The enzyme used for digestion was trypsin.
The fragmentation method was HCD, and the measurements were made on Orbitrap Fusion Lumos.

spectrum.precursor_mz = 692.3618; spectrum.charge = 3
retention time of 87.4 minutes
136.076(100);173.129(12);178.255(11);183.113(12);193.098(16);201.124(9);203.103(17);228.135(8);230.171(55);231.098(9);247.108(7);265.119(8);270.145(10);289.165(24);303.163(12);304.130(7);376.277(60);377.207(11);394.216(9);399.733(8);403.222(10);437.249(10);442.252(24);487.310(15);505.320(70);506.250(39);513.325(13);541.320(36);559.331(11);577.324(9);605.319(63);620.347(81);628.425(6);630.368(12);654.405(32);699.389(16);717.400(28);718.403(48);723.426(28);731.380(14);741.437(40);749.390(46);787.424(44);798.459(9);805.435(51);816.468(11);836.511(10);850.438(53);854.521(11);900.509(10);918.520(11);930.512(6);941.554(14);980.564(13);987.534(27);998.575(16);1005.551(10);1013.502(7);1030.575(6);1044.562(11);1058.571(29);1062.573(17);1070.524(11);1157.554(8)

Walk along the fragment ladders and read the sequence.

The precursor at m/z 692.3618, charge 3+, has a neutral mass of 2074.064 Da.

The y-ion series, read from the C-terminus, with a start of 19.018 (water plus a proton):
y1 376.277: +357.259 = K(+229.16)
y2 505.320: +129.043 = E
y3 620.347: +115.027 = D
y4 749.390: +129.043 = E
y5 850.438: +101.048 = T
y6 1013.502: +163.064 = Y
y7 1070.524: +57.022 = G
y8 1157.554: +87.030 = S
Going from the last y ion to the whole peptide (MH+): 917.52 = a gap (residues unknown)

b fragments, read from the N-terminus, starting with one proton (1.007):
b1 377.207: +376.200 = M(+15.99) with the terminal +229.16
b2 506.250: +129.043 = E
b3 605.319: +99.069 = V
b4 718.403: +113.084 = L/I
b5 805.435: +87.032 = S
b6 918.520: +113.085 = L/I
b7 1005.551: +87.031 = S
b8 1062.573: +57.022 = G

Matched to (+229.16)-M(+15.99)EVISLSGYTEDEK(+229.16), 2074.055 Da calc. Telling L from I takes more than these masses.

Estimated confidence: 0.99
Peak identities:
136.076 → immonium Y
620.347 → y3
505.320 → y2
605.319 → b3
376.277 → y1
230.171 → whole tag
850.438 → y5
805.435 → b5
718.403 → b4
749.390 → y4
787.424 → b5-H2O
741.437 → b5-CH4SO
506.250 → b2
541.320 → b3-CH4SO
654.405 → b4-CH4SO
987.534 → b7-H2O
442.252 → b2-CH4SO
203.103 → internal TE-CO
1062.573 → b8
998.575 → b8-CH4SO
487.310 → y2-H2O
731.380 → y4-H2O
941.554 → b7-CH4SO
183.113 → internal IS-H2O
173.129 → internal IS-CO
1070.524 → y7
1044.562 → b8-H2O
377.207 → b1
854.521 → b6-CH4SO
918.520 → b6
1005.551 → b7
900.509 → b6-H2O
231.098 → internal TE
201.124 → internal IS
577.324 → a3
1157.554 → y8
265.119 → internal YT
1013.502 → y6
247.108 → internal YT-H2O